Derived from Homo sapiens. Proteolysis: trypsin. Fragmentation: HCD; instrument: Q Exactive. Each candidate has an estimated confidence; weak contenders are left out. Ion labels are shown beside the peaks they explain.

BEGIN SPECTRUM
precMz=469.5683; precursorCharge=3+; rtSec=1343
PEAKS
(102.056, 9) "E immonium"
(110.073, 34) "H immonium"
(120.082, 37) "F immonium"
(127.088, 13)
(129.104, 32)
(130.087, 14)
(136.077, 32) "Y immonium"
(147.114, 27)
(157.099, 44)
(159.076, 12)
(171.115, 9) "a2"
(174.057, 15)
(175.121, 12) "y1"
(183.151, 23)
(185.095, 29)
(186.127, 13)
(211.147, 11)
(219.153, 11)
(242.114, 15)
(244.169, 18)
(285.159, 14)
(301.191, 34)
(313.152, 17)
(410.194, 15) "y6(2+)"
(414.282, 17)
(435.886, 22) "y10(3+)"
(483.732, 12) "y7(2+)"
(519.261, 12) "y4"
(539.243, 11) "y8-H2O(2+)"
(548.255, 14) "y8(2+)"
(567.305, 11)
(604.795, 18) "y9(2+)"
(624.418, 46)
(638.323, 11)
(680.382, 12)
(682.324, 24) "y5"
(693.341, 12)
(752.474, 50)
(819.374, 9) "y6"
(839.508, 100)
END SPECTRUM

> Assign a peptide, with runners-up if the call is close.
* TPIEFHYENTR (secure)